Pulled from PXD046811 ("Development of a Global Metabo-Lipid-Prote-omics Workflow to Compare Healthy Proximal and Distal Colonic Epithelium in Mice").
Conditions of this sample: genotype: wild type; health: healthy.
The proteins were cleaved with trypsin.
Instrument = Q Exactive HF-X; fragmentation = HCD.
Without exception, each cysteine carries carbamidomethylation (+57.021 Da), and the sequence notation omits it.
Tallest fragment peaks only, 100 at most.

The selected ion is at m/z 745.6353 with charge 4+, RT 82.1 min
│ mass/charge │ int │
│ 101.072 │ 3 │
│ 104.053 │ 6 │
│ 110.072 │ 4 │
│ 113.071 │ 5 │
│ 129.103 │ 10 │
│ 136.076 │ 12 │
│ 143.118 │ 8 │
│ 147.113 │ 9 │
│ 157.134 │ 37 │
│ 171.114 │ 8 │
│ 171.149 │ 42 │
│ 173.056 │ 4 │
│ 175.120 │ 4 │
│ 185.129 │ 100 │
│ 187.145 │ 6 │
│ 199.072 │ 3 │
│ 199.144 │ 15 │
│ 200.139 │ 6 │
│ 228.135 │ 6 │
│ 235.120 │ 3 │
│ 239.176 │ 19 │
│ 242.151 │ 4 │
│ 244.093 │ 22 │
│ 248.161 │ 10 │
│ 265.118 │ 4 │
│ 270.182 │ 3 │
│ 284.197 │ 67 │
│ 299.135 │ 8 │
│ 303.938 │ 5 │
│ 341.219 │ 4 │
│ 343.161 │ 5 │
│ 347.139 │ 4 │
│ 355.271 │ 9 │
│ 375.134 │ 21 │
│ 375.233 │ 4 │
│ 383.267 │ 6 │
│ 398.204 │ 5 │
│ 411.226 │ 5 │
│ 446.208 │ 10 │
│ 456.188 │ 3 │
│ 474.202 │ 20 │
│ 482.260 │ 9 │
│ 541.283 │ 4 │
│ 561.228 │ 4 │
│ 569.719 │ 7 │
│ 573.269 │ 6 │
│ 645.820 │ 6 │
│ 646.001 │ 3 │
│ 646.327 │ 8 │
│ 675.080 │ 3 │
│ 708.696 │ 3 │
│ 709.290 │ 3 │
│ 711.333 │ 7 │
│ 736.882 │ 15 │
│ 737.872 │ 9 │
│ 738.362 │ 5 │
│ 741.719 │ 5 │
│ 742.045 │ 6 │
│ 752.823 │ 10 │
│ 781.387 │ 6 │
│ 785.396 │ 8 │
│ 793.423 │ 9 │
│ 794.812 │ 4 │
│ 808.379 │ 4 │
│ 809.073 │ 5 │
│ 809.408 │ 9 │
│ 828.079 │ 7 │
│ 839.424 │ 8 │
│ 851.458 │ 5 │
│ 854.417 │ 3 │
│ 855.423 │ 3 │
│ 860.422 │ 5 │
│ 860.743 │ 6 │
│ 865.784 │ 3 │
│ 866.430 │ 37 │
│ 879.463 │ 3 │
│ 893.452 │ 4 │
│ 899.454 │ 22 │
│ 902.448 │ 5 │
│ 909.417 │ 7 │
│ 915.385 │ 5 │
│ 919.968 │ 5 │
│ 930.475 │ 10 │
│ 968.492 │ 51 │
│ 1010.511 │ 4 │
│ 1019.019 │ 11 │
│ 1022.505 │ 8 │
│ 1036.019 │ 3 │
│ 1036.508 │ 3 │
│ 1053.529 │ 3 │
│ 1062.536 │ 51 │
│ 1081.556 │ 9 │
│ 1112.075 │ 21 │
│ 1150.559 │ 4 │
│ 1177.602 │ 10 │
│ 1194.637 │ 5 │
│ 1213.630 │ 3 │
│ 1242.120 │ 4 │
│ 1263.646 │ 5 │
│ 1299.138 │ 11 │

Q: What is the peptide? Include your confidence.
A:
1) LAVVN(+0.98)GAMVSTPHYSSGLLIEKNDAYTK, 90%

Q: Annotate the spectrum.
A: 185.129: b2 | 284.197: b3 | 1062.536: y19(2+) | 968.492: y17(2+) | 171.149: int(VV-CO) | 157.134: a2 | 866.430: y24(3+) | 244.093: int(N(+0.98)GA) | 899.454: y25(3+) | 375.134: int(N(+0.98)GAM) | 1112.075: y20(2+) | 199.144: int(VV) | 136.076: immonium Y | 1019.019: y18(2+) | 1299.138: y24(2+) | 248.161: y2 | 129.103: y1-H2O | 1177.602: y21(2+) | 355.271: a4 | 482.260: y4 | 1081.556: y9 | 809.408: y22(3+)+i | 147.113: y1 | 839.424: y7 | 171.114: int(AV) | 143.118: int(AV-CO) | 785.396: y21(3+) | 828.079: y23(3+) | 711.333: y6 | 383.267: b4 | 104.053: immonium M | 919.968: y16(2+) | 411.226: y3 | 343.161: int(VN(+0.98)GA) | 741.719: y20(3+) | 1194.637: y10 | 809.073: y22(3+) | 893.452: b18(2+) | 110.072: immonium H | 1010.511: y18-NH3(2+) | 808.379: b16(2+) | 541.283: y9(2+) | 173.056: int(N(+0.98)G) | 265.118: int(YT) | 235.120: int(PH) | 1053.529: y19-H2O(2+) | 270.182: int(AVV) | 646.001: y17(3+) | 708.696: y19(3+)

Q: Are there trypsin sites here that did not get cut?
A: Number missed: 1, directly after K22.